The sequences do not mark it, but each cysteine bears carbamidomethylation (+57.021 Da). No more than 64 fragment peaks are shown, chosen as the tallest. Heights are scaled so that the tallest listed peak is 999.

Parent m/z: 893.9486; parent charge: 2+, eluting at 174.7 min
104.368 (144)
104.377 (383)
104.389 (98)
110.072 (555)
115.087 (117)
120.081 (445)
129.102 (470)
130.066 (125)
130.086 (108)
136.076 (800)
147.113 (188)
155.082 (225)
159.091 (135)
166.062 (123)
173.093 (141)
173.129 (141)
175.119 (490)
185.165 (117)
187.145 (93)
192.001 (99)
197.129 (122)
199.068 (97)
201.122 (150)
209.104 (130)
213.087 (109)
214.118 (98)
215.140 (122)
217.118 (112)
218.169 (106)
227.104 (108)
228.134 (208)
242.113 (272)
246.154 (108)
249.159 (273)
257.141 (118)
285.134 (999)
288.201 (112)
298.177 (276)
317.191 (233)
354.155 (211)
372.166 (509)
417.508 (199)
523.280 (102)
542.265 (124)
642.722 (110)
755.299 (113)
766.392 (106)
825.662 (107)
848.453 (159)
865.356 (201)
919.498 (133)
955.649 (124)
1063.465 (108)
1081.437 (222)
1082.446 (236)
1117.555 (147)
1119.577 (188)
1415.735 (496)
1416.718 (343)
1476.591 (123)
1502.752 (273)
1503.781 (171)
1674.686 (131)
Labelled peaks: 175.119 is y1, 246.154 is y2, 848.453 is y8, 919.498 is y9, 1119.577 is y11, 1415.735 is y14, 1502.752 is y15, 285.134 is b2, 372.166 is b3, 354.155 is b3-H2O, 257.141 is a2, 110.072 is imm. H, 120.081 is imm. F
Best candidate: FHSPQAAEAALAAFEAR
Chance of being right: 90%
Next best: nothing close
Modified residues: none
Chemical formula: C80H119N23O24
Monoisotopic mass: 1785.8798 Da
Bond coverage: 7 of 16
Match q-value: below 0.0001
Taxon: Bordetella bronchiseptica

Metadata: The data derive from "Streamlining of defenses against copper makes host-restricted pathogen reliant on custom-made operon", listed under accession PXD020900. Taxonomy: Bordetella bronchiseptica. Proteolytic enzyme: trypsin. Instrument for these spectra: Q Exactive.